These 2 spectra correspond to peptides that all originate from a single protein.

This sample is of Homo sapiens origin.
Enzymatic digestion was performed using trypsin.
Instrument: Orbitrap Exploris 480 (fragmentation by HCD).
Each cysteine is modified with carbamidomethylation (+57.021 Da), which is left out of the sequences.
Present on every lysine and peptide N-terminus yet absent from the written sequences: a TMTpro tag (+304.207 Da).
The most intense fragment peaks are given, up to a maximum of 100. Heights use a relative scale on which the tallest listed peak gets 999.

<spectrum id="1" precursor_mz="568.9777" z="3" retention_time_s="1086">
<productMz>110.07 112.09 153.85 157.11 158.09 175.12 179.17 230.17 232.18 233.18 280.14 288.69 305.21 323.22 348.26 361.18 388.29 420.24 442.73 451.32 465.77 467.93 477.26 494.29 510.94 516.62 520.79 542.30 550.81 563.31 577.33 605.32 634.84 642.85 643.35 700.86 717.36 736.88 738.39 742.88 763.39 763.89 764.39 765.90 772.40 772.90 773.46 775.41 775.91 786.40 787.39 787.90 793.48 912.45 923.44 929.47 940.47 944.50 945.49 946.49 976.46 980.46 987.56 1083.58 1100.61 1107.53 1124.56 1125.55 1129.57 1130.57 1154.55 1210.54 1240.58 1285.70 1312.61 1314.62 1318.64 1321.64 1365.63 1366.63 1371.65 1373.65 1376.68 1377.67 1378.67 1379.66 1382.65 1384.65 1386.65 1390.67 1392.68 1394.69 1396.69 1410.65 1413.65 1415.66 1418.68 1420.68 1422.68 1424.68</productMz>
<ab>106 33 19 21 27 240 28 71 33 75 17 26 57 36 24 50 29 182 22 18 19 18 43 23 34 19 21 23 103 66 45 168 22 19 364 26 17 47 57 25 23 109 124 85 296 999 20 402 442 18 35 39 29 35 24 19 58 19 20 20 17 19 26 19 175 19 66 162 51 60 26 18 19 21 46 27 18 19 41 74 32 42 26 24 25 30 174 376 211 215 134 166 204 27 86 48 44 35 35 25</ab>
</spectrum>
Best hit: DGQP[+15.9949]GHKGER
Reliability: probable
Could also be: none
Ion assignments: imm H (110.07) | imm R-NH3 (112.09) | y1-H2O (157.11) | y1-NH3 (158.09) | y1 (175.12) | whole tag (305.21) | y3 (361.18) | b1 (420.24) | y5^2 (465.77) | b2 (477.26) | y6^2 (494.29) | y7-NH3^2 (542.30) | y7^2 (550.81) | prec-NH3^3 (563.31) | a3 (577.33) | b3 (605.32) | y9-NH3^2 (634.84) | y9^2 (643.35) | y4 (793.48) | b6 (912.45) | y6 (987.56) | y7-NH3 (1083.58) | y7 (1100.61) | y9 (1285.70)

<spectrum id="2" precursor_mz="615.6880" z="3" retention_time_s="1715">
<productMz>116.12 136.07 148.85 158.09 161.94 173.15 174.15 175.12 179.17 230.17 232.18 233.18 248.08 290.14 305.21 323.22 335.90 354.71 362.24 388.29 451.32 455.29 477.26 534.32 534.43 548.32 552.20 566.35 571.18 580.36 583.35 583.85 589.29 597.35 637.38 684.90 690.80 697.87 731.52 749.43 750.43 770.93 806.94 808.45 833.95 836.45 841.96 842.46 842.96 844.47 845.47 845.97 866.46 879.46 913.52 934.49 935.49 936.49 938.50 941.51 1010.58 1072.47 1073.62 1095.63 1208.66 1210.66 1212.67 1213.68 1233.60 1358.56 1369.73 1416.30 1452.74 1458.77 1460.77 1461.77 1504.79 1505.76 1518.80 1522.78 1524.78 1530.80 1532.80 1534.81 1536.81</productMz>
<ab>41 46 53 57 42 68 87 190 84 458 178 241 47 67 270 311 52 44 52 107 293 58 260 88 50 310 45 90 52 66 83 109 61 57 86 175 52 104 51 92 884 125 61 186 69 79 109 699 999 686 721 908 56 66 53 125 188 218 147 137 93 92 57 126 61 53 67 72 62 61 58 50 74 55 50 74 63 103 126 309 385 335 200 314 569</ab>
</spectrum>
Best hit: GDKGEP[+15.9949]GEK
Reliability: probable
Could also be: none
Ion assignments: whole tag (305.21) | b1 (362.24) | y1 (451.32) | b3^2 (455.29) | b2 (477.26) | b5^2 (548.32) | y2 (580.36) | y3 (637.38) | y7^2 (684.90) | b8^2 (697.87) | y4 (750.43) | y5 (879.46) | y6 (936.49) | b5 (1095.63) | b6 (1208.66)

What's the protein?
Collagen alpha-2(I) chain (COL1A2, P08123).

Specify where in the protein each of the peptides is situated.
DGQPGHKGER (939-948), GDKGEPGEK (1006-1014).

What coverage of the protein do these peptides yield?
1% of the protein: 19 of 1366 residues.